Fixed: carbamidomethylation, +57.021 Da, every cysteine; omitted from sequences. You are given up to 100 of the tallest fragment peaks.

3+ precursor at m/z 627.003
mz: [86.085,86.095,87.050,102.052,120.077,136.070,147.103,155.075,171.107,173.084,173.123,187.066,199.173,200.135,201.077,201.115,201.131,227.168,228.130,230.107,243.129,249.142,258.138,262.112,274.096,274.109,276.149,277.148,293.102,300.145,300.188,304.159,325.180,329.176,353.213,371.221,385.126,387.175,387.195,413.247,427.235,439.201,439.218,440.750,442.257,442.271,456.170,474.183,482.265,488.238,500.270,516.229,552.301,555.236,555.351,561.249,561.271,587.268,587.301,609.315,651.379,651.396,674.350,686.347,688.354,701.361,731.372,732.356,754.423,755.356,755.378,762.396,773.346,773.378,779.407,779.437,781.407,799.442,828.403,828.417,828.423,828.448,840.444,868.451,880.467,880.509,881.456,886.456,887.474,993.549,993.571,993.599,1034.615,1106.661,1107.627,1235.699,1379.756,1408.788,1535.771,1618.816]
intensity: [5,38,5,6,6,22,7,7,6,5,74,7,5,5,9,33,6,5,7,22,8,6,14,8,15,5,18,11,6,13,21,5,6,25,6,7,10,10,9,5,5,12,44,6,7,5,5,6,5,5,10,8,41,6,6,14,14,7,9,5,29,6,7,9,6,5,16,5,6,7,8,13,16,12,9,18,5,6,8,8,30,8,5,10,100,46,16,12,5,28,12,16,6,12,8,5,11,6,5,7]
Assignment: SIVAESGELITQVLYEK
Probability: 99%
Mods: none
Molecular formula: C84H139N19O29
Intensity explained: 47%
Bonds covered: 14 of 16
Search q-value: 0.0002
Peak identities: imm. L/I (86.095), a2 (173.123), b2 (201.131), y2-H2O (258.138), int(ESG) (274.109), y2 (276.149), b3 (300.188), b4-H2O (353.213), b4 (371.221), int(VAES) (387.195), int(IVAE) (413.247), y3 (439.218), y7^2+ (440.750), int(ITQV) (442.271), b5-H2O (482.265), b5 (500.270), y4 (552.301), b6 (587.301), y5 (651.379), b8-H2O (755.356), y6-NH3 (762.396), b8 (773.378), y6 (779.437), y14-H2O^2+ (781.407), b9-H2O (868.451), y7 (880.467), y7 M+1 (881.456), b9 (886.456), y16-H2O^2+ (887.474), y8 (993.571), y9 (1106.661), y10 (1235.699), y12 (1379.756)

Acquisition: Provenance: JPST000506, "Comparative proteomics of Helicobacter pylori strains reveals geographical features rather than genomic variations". The study profiles the whole proteomes of 7 Helicobacter pylori strains by LC-MS/MS. It searches the data against a non-redundant tryptic peptide database built from 52 sequenced H. pylori genomes, so that strains without a sequenced genome can also be analysed. Strains are clustered by proteome profile and compared with genome-based clustering, and phosphorylation sites are identified. Sample details: organism: Helicobacter pylori. Digestion protease: trypsin.